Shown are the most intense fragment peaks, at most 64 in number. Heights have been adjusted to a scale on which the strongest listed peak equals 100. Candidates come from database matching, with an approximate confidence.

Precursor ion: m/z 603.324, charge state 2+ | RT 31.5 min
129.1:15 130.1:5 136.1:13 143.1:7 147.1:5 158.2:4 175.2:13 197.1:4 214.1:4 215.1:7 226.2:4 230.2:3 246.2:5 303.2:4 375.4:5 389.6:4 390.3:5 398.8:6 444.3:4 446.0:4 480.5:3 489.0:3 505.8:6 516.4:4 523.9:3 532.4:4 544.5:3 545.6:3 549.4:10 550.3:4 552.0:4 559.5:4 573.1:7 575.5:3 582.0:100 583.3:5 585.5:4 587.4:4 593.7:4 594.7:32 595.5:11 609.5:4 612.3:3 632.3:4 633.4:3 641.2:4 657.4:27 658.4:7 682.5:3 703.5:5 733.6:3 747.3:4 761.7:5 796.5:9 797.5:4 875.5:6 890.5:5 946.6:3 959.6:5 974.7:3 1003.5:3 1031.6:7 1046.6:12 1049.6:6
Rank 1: [Carbamyl]-VSYRPTQVGR
Certainty: 80%
Neutral mass: 1204.633 Da
What each peak is:
ion	m/z
immonium Y	136.1
b1	143.1
y1-NH3	158.2
y1	175.2
y2-NH3	215.1
b2	230.2
b4	549.4
b4 isotope	550.3
precursor-H2O++	594.7
y6	657.4
y6 isotope	658.4
y7-NH3	796.5
y7-NH3 isotope	797.5
b7	875.5
y8-NH3	959.6
b8	974.7
a9	1003.5
b9	1031.6
y9-NH3	1046.6

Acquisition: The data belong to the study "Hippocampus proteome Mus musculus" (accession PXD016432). Taxon: Mus musculus. The sample was digested using trypsin. These are HCD spectra acquired on Orbitrap Fusion ETD. Fragment masses are of low resolution, good to about 0.5 m/z.